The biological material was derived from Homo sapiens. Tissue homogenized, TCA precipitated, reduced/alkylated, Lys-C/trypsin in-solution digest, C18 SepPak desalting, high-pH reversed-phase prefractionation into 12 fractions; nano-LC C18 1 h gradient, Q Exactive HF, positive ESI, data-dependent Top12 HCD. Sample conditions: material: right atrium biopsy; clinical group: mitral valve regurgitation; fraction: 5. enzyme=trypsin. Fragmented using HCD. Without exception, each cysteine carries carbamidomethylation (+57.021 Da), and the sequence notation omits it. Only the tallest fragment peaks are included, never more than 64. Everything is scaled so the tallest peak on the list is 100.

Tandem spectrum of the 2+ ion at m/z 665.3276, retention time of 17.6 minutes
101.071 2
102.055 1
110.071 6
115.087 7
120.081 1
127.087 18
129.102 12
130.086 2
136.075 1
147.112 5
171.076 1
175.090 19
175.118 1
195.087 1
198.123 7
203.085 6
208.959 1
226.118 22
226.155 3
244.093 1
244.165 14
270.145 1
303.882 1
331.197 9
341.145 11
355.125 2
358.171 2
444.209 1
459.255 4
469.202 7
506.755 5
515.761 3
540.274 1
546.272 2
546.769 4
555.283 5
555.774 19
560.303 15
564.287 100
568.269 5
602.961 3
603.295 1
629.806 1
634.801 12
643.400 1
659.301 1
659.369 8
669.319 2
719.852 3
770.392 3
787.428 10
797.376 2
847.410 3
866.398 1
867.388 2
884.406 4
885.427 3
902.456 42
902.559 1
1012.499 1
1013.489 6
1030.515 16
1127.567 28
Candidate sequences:
1) AMPQDQVTQSPK (confidence 0.99)
PTMs: none
Chemical formula: C55H92N16O20S
Error: +0.9 ppm
Explained intensity: 81%
Protein match: Isoform 6 of Titin (TTN, Q8WZ42-6)
Location: 4133-4144
Species: Homo sapiens
Neutral mass: 1328.641 Da
Marked peaks: 147.112 y1; 244.165 y2; 331.197 y3; 459.255 y4; 560.303 y5; 659.369 y6; 787.428 y7; 902.456 y8; 1030.515 y9; 515.761 y9²⁺; 1127.567 y10; 564.287 y10²⁺; 629.806 y11²⁺; 203.085 b2; 129.102 y1-H2O; 130.086 y1-NH3; 226.155 y2-H2O; 885.427 y8-NH3; 1012.499 y9-H2O; 1013.489 y9-NH3; 506.755 y9-H2O²⁺; 555.283 y10-H2O²⁺; 555.774 y10-NH3²⁺; 175.090 a2; 198.123 int. PQ-CO; 226.118 int. PQ; 244.093 int. QD; 341.145 int. PQD; 444.209 int. DQVT; 469.202 int. PQDQ; 568.269 int. PQDQV; 669.319 int. PQDQVT; 101.071 Imm-Q